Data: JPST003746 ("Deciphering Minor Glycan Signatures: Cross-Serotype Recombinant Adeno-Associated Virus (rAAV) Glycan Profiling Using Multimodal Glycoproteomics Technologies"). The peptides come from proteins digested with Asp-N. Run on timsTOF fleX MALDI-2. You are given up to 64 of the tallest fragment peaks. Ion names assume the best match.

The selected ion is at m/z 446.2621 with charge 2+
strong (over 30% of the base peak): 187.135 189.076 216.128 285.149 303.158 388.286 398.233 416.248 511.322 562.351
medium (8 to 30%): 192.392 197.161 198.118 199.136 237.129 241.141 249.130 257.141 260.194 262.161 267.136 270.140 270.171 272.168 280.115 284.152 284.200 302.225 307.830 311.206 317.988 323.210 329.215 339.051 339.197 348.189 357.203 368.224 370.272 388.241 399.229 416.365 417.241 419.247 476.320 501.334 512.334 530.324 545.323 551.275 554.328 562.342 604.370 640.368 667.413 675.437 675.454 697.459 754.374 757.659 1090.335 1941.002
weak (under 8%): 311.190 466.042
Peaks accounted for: none
Best candidate: no peptide assigned
Neutral mass: 890.510 Da